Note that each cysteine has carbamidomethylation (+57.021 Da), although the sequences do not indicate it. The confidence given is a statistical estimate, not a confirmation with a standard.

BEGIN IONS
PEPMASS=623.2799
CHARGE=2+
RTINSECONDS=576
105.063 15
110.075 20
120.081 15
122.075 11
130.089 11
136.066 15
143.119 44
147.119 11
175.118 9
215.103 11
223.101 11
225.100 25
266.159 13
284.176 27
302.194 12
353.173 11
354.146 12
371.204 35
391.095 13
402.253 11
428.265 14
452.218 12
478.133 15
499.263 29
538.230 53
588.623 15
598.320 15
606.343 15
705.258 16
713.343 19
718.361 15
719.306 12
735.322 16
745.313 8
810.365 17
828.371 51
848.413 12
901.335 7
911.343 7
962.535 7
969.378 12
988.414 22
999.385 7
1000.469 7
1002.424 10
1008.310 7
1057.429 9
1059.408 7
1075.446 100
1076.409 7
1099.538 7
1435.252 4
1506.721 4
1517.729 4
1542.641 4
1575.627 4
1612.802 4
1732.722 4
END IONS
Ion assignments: 284.176 y2 +HK; 371.204 y3 +S; 499.263 y4 +Q; 598.320 y5 +V; 828.371 y7 +DD; 988.414 y8 +C; 1075.446 y9 +S; 538.230 y9²⁺; 266.159 y2-H2O; 810.365 y7-H2O; 1057.429 y9-H2O; 143.119 a2; 215.103 internal-DV; 225.100 internal-SH; 391.095 internal-CDD
Proposed peptide: GISCDDVQSHK
ID confidence: moderate
Runners-up: GLSCDDVQSHK [very weak]
Mass alone cannot separate the I and L versions.
Neutral mass: 1244.545 Da

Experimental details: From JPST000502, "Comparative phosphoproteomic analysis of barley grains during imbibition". The sample: organism: Hordeum vulgare; strain: Golden Promise; material: embryo; extract: phosphopeptide enrichment (HAMMOC, titania). The sample was digested using trypsin. The mass spectrometer was TripleTOF 5600.